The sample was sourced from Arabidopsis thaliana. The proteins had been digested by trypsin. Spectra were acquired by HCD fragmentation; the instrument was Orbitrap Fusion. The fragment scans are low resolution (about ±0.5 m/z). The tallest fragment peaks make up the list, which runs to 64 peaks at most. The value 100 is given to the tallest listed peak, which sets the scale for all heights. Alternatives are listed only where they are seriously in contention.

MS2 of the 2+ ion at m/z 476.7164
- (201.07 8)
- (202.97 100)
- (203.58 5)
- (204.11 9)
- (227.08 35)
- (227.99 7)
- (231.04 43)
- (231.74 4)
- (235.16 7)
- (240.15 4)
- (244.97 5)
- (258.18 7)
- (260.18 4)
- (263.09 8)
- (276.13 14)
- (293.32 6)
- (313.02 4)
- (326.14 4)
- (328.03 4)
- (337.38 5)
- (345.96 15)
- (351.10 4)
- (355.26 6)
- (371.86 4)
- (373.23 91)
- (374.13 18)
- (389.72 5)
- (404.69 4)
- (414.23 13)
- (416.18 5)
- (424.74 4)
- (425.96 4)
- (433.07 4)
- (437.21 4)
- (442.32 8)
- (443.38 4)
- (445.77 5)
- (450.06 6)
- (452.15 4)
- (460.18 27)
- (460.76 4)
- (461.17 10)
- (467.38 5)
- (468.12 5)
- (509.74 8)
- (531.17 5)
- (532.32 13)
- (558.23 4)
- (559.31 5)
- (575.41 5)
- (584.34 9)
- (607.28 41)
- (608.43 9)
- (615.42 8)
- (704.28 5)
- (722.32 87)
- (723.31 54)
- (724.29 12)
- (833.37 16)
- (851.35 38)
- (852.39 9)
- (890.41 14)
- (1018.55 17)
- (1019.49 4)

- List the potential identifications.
  TEDFSPEK
Probability: 0.99

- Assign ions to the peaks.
  202.97	a(2)
373.23	y(3)
722.32	y(6)
231.04	b(2)
607.28	y(5)
851.35	y(7)
460.18	y(4)
374.13	y(3) 13C
833.37	y(7)-H2O
345.96	b(3)
276.13	y(2)
608.43	y(5) 13C
852.39	y(7) 13C
258.18	y(2)-H2O
355.26	y(3)-H2O
704.28	y(6)-H2O
328.03	b(3)-H2O

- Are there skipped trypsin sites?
  Zero.

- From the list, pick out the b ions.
  b2 and b3.

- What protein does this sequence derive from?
  Protein PLASTID TRANSCRIPTIONALLY ACTIVE 16, chloroplastic (PTAC16, Q9STF2), residues 264 to 271 (not unique: other genes encoding it, 1).